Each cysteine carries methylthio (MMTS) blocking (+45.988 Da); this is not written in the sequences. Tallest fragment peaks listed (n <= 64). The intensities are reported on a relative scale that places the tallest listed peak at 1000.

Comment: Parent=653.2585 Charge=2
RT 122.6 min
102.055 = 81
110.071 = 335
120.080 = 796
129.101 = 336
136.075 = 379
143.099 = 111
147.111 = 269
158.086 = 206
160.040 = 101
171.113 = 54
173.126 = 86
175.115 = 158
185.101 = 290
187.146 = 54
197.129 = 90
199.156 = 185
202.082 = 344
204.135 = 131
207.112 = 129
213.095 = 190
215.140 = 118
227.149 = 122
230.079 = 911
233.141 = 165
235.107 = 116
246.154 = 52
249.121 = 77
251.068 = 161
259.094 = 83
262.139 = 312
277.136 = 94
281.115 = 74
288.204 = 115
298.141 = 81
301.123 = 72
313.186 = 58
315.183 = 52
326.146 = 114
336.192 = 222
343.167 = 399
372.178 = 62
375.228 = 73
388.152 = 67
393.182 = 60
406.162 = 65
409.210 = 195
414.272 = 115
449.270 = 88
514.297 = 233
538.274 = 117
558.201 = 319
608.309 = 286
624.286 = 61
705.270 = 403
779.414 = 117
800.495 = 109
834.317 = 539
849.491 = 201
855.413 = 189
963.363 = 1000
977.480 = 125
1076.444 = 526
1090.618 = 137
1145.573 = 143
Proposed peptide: NDLEEFCFDK
ID confidence: secure
Next best: -
Modified residues: only the fixed ones
Monoisotopic mass: 1304.5053 Da
Bonds covered: 8 of 9
Organism: Heligmosomoides polygyrus
Order not shown by the fragments: N1-D2
Peak annotations:
mz,ion
147.111,y(1) +K
262.139,y(2) +D
409.210,y(3) +F
558.201,y(4) +C
705.270,y(5) +F
834.317,y(6) +E
963.363,y(7) +E
1076.444,y(8) +L
230.079,b(2) +ND
343.167,b(3) +L
129.101,y(1)-H2O
202.082,a(2)
259.094,int. EE
372.178,int. LEE
388.152,int. EEF-H2O
406.162,int. EEF
102.055,immonium E
120.080,immonium F

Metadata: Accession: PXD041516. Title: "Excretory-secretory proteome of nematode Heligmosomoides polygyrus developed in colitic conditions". The sample comes from Heligmosomoides polygyrus bakeri. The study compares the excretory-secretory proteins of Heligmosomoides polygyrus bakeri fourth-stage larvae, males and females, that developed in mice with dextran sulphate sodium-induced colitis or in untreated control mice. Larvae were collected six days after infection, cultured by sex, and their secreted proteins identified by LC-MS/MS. L4 larvae collected 6 days post infection, cultured in vitro by sex; excretory-secretory proteins trypsin digested; LC-MS/MS on LTQ Orbitrap Elite (HCD); Mascot search against NCBInr Nematoda. Sample conditions: material: excretory-secretory products; time: L4 stage (6 days post infection). Proteins were subjected to digestion with trypsin. Which instrument? LTQ Orbitrap Elite.